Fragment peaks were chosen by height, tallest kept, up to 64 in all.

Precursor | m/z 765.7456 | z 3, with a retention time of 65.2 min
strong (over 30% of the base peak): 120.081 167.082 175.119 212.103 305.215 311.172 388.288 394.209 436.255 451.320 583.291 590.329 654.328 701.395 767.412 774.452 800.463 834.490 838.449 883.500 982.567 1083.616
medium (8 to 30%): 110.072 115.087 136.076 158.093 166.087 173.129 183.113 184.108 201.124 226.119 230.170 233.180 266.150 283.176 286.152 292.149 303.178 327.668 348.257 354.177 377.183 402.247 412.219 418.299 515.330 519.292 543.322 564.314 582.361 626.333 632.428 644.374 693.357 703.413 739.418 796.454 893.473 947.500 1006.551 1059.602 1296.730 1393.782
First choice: (+304.21)-MM(+15.99)AIAPNVTVM(+15.99)VGELVGAR
Probability: 0.98
Monoisotopic mass: 2294.2121 Da
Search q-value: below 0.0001
Protein match: Nucleolar protein 58 (NOP58, Q9Y2X3)
Protein positions: 279-297
Neutral mass: 2294.215 Da
Order taken from the database: P6-V10, G17-A18
Peak identities: y1 = 175.119; y3 = 303.178; y4 = 402.247; y5 = 515.330; y6 = 644.374; y7 = 701.395; y8 = 800.463; y9 = 947.500; b1 = 436.255; b2 = 583.291; b3 = 654.328; b4 = 767.412; b5 = 838.449; y1-17 = 158.093; y3-17 = 286.152; y9-64 = 883.500; y10-64 = 982.567; y11-64 = 1083.616; y13-64 = 1296.730; y14-64 = 1393.782; b2-64 = 519.292; b3-64 = 590.329; b4-64 = 703.413; b5-64 = 774.452; a3 = 626.333; a4 = 739.418; PNV internal = 311.172; PNVT internal = 412.219; cleaved tag = 305.215

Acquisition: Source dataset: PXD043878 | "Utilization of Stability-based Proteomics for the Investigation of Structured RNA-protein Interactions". Biological source: Homo sapiens. Recorded for this sample: strain: LNCaP; material: nuclear lysate. The peptides result from digestion with trypsin. Instrument: Orbitrap Exploris 480; fragmentation: HCD.